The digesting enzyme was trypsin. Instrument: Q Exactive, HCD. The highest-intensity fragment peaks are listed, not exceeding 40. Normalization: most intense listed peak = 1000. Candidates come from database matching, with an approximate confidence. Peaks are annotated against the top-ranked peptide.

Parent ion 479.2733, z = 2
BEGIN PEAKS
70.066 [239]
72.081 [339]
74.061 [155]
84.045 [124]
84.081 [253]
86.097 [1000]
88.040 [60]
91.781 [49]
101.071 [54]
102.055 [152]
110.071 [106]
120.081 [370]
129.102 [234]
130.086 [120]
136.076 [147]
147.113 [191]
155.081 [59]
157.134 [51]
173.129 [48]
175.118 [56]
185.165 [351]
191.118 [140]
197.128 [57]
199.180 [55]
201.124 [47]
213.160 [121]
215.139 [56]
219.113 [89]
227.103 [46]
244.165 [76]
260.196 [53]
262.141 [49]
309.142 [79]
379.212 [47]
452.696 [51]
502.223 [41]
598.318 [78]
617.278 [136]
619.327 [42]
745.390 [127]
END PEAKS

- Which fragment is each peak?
  147.113: y1 +K
244.165: y2 +P
598.318: y6
745.390: y7 +F
213.160: b2 +VL
129.102: y1-H2O
130.086: y1-NH3
185.165: a2
155.081: int(GP)
227.103: int(PE)
70.066: imm. P
72.081: imm. V
84.045: imm. E-H2O
84.081: imm. K-NH3
86.097: imm. L/I
102.055: imm. E
120.081: imm. F

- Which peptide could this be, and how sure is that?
  VLFGPEAPK, probability 99%

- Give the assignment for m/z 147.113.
  m/z 147.113 is identified as y1, representing the last residue (K), charge 1+.